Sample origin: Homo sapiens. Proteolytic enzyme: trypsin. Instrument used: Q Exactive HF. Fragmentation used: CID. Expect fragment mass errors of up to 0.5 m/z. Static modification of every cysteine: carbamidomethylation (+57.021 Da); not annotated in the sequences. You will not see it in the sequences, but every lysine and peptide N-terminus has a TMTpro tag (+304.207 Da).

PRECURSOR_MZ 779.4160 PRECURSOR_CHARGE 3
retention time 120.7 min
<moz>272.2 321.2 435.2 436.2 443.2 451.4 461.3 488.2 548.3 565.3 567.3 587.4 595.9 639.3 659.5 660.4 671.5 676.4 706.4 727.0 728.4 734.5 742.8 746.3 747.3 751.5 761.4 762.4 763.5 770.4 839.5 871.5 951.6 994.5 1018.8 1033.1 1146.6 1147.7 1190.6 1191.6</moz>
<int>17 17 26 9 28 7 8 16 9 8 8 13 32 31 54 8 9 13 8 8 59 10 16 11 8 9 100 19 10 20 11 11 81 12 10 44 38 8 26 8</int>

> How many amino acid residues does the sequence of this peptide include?
17 residues long.

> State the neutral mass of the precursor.
Result 2335.226 Da; calc: (m/z − 1.00728) × 3.

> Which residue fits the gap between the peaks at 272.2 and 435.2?
The peaks are 163.0 apart, matching tyrosine (Y) with residue mass 163.1.

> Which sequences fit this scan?
LLQPDFQPVCASQLYPR
Confidence: very strong, 99%

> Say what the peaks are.
| m/z | ion |
|---|---|
| 272.2 | y2 |
| 435.2 | y3 |
| 436.2 | y3 isotope |
| 548.3 | y4 |
| 595.9 | y10^2+ |
| 659.5 | b3 |
| 660.4 | b3 isotope |
| 676.4 | y5 |
| 742.8 | b10-H2O^2+ |
| 746.3 | y6-NH3 |
| 839.5 | y14^2+ |
| 871.5 | b5 |
| 951.6 | b14^2+ |
| 994.5 | y8 |
| 1033.1 | b15^2+ |
| 1146.6 | b7 |
| 1147.7 | b7 isotope |
| 1190.6 | y10 |
| 1191.6 | y10 isotope |

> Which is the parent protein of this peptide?
Dynactin subunit 4 (DCTN4, Q9UJW0), residues 249 to 265.

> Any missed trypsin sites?
Zero.